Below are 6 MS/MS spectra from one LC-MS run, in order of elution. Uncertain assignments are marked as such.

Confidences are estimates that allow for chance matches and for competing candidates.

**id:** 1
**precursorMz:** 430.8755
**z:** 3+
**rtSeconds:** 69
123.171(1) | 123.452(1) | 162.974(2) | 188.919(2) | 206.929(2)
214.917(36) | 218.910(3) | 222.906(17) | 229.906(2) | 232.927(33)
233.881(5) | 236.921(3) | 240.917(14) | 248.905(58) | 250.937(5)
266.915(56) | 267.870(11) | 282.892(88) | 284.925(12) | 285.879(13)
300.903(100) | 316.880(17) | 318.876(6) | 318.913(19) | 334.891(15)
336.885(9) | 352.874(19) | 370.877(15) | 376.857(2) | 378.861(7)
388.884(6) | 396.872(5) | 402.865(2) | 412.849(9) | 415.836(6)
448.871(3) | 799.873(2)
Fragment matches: no assignments
Proposed peptide: no peptide assigned
Observed mass: 1289.605 Da

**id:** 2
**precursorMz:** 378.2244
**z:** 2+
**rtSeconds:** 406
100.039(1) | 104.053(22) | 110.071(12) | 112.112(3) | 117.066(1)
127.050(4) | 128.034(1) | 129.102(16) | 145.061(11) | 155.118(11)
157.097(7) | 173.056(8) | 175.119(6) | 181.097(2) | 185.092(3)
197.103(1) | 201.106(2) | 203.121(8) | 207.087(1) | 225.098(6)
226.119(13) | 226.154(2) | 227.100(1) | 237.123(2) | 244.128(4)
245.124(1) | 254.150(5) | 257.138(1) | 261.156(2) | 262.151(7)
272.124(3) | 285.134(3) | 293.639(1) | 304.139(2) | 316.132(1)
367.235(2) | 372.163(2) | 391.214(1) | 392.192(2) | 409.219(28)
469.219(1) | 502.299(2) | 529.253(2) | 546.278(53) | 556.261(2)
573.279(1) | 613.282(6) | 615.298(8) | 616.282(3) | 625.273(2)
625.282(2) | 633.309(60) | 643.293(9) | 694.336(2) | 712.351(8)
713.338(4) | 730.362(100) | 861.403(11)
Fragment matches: no assignments
Proposed peptide: unknown
Observed mass: 754.434 Da

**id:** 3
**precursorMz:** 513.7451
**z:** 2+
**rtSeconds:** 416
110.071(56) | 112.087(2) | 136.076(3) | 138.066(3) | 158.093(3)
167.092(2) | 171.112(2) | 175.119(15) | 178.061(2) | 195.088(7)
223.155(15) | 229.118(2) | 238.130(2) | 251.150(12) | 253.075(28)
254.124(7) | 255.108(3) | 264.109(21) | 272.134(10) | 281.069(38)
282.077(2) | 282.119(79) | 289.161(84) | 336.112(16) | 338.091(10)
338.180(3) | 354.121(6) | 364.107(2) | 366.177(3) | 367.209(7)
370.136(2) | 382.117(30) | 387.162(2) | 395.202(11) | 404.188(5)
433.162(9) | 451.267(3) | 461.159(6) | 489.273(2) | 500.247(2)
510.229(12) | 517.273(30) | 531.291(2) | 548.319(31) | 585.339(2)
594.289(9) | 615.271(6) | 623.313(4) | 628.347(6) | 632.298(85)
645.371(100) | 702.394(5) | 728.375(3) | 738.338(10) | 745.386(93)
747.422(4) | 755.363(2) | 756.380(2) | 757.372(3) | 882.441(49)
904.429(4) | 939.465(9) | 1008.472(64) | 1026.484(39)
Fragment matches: no assignments
Proposed peptide: unassigned
Observed mass: 1025.476 Da

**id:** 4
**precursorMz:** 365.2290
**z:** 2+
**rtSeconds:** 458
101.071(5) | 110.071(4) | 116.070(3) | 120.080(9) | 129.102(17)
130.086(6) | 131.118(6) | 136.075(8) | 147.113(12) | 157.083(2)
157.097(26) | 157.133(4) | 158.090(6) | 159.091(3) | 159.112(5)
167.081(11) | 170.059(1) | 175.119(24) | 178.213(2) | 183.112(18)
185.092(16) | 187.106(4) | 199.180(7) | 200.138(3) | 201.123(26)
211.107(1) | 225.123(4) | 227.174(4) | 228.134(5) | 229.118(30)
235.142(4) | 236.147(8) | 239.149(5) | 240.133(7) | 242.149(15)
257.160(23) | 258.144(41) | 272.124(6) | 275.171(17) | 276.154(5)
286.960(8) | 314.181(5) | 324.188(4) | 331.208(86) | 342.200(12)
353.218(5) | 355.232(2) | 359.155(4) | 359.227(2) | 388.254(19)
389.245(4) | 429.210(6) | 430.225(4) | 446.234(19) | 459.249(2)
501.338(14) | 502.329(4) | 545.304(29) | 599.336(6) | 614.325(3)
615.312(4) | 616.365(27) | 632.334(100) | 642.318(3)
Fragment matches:
mz,ion
147.113,y1
275.171,y3
388.254,y4
501.338,y5
616.365,y6
229.118,b2
342.200,b3
129.102,y1-H2O
130.086,y1-NH3
187.106,y2-NH3
257.160,y3-H2O
258.144,y3-NH3
599.336,y6-NH3
211.107,b2-H2O
324.188,b3-H2O
201.123,a2
242.149,internal-IAG
355.232,internal-IIAG
Proposed peptide: IDIIAGK (0.80)
Observed mass: 728.443 Da

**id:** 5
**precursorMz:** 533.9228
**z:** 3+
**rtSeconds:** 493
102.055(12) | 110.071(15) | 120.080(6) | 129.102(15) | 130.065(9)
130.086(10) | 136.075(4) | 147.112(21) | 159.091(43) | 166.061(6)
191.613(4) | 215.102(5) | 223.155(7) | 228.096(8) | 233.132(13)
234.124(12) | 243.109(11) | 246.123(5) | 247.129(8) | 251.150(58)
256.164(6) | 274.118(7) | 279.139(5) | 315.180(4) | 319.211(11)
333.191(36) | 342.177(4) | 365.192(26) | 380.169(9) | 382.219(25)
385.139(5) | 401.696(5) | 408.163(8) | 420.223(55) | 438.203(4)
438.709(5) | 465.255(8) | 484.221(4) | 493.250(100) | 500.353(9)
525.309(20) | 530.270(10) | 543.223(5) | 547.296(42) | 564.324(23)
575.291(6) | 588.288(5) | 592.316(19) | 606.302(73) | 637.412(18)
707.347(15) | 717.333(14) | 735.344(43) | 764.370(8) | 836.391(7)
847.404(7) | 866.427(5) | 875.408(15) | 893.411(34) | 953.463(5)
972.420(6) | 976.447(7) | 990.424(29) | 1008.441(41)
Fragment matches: no assignments
Proposed peptide: unknown
Observed mass: 1598.747 Da

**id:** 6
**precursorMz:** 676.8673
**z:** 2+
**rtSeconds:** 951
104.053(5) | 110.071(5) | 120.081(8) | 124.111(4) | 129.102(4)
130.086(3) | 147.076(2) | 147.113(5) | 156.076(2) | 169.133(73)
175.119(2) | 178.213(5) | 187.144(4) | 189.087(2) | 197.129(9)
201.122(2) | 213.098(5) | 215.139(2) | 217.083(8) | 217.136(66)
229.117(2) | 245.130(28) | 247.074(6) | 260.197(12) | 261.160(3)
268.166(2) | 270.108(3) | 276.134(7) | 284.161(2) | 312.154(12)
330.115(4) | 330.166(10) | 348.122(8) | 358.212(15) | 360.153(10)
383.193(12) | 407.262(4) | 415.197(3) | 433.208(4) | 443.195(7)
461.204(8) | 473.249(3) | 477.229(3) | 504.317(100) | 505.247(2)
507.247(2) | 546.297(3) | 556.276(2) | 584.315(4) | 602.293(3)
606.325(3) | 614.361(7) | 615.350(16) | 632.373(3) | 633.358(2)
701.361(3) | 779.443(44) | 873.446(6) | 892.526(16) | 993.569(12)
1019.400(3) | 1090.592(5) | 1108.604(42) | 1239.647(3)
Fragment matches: no assignments
Proposed peptide: no peptide assigned
Observed mass: 1351.720 Da

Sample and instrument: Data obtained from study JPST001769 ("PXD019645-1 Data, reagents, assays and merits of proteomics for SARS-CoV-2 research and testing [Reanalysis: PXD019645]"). Cell line proteomes, likely fractionated for deep coverage and in part stable isotope labelled; LC-MS/MS on Orbitrap Fusion Lumos; reprocessed with MaxQuant. Protease for the digest: trypsin. Acquisition instrument: Orbitrap Fusion Lumos.